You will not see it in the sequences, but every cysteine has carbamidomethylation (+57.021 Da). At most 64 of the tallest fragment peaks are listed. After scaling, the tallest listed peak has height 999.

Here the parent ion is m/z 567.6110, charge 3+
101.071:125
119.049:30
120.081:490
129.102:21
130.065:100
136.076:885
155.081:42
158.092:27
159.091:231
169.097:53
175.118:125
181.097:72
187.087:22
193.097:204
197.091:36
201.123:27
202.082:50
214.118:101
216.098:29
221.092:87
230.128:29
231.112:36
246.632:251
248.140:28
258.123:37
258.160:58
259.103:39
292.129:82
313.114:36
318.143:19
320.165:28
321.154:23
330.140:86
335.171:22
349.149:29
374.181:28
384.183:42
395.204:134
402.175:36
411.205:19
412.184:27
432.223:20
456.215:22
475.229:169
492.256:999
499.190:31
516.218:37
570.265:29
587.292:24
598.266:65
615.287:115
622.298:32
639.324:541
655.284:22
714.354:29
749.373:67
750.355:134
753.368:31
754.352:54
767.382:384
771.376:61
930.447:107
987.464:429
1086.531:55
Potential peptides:
* VNSGAWVGYQFPGYR	0.99
Modified residues: none
Chemical formula: C80H109N21O21
Matched intensity: 89%
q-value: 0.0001
Observed mass: 1699.811 Da
Annotated peaks:
101.071,imm Q
120.081,imm F
136.076,imm Y
155.081,PG internal
158.092,y1-NH3
159.091,imm W
175.118,y1
193.097,GY-CO internal
197.091,b2-NH3
202.082,NS internal
214.118,b2
216.098,SGA internal
221.092,GY internal
230.128,AW-CO internal
246.632,y4 2+
258.123,AW internal
259.103,NSG internal
292.129,YQ internal
318.143,PGY internal
320.165,y5 2+
321.154,y2-NH3
330.140,NSGA internal
349.149,GYQ internal
395.204,y3
402.175,SGAW internal
412.184,b5-NH3
475.229,y4-NH3
492.256,y4
587.292,a6
598.266,b6-NH3
615.287,b6
622.298,y5-NH3
639.324,y5
714.354,b7
750.355,y6-NH3
753.368,b8-H2O
754.352,b8-NH3
767.382,y6
771.376,b8
930.447,y7
987.464,y8
1086.531,y9

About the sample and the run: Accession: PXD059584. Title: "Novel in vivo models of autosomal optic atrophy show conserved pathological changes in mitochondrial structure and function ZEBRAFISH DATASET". The sample comes from Danio rerio. Peptides were generated by digestion with trypsin. Run on Q Exactive. Fragments with a clear isotope pattern were recalculated as singly charged ions.